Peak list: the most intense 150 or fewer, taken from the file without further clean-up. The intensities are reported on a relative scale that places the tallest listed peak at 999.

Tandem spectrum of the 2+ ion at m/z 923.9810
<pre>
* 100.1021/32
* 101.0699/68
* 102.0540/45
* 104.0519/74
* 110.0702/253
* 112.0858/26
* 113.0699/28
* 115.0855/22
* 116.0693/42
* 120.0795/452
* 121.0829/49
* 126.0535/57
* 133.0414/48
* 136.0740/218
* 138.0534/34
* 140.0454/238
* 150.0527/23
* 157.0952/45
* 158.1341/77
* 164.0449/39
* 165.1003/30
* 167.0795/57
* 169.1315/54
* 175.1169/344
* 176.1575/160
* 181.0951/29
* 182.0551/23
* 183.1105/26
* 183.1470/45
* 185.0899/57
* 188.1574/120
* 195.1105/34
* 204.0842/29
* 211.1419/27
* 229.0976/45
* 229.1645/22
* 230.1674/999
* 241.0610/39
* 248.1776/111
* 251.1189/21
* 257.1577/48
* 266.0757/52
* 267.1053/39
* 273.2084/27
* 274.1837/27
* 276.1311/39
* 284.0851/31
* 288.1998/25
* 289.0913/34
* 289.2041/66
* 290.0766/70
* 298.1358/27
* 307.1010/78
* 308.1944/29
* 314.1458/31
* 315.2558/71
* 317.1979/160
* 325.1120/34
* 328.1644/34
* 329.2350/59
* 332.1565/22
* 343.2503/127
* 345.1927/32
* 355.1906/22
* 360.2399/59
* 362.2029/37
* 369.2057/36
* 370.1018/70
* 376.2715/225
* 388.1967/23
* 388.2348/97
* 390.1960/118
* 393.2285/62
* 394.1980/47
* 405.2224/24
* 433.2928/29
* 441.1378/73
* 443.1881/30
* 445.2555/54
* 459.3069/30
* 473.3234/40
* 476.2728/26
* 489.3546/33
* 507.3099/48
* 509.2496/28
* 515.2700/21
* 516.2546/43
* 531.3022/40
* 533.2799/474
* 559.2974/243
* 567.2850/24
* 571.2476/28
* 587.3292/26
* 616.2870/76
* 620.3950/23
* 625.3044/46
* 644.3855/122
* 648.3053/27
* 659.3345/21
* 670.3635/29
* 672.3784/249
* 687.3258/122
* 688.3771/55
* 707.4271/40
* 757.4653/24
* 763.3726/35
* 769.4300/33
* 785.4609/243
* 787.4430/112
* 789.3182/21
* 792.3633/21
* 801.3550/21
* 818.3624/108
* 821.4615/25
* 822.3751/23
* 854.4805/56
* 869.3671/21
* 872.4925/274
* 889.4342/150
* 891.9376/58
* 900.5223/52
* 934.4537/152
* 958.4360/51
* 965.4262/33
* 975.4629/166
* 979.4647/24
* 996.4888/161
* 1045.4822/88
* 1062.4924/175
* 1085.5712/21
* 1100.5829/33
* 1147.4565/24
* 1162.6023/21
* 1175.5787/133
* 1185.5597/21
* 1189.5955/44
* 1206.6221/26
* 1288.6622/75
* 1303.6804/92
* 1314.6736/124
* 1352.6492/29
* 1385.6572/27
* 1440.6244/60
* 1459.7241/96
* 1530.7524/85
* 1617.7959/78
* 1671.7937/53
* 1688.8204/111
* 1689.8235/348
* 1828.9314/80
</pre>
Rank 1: [TMT6plex]-SAGNLLSPMVDQMVR
Confidence: very strong, 99%
Modified residues: a TMT 6/10/11-plex tag on the N-terminus | Explained intensity: 41% | Protein: Transportin-3 (NEMVEDRAFT_v1g174976, A7SW84) | Protein's organism: Nematostella vectensis | Measured neutral mass: 1845.947 Da
Fragment ions: [(175.1169, "y1 +R"), (274.1837, "y2 +V"), (405.2224, "y3 +M"), (533.2799, "y4 +Q"), (648.3053, "y5 +D"), (975.4629, "y8 +PMV"), (1062.4924, "y9 +S"), (1175.5787, "y10 +L"), (1288.6622, "y11 +L"), (1459.7241, "y13 +GN"), (1530.7524, "y14 +A"), (317.1979, "b1 +[TMT6plex]-S"), (388.2348, "b2 +A"), (445.2555, "b3 +G"), (559.2974, "b4 +N"), (672.3784, "b5 +L"), (785.4609, "b6 +L"), (872.4925, "b7 +S"), (1100.5829, "b9 +PM"), (1314.6736, "b11 +VD"), (257.1577, "y2-NH3"), (388.1967, "y3-NH3"), (515.2700, "y4-H2O"), (516.2546, "y4-NH3"), (958.4360, "y8-NH3"), (854.4805, "b7-H2O"), (289.2041, "a1"), (360.2399, "a2"), (531.3022, "a4"), (644.3855, "a5"), (757.4653, "a6"), (328.1644, "int. PMV"), (443.1881, "int. PMVD"), (571.2476, "int. PMVDQ"), (101.0699, "immonium Q"), (104.0519, "immonium M"), (112.0858, "immonium R-NH3"), (230.1674, "intact tag")]

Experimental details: The sample was obtained from Nematostella vectensis. The study defines the extracellular matrix proteome (matrisome) of the sea anemone Nematostella vectensis and how it changes across life stages. Decellularized mesoglea from planula larvae (3 dpf), primary polyps (10 dpf) and adults was analysed in biological triplicates by TMT9plex quantitative proteomics with high pH fractionation. Conditions of this sample: material: decellularized mesoglea (extracellular matrix). Proteolysis was carried out with trypsin. Analysis was carried out on Q Exactive.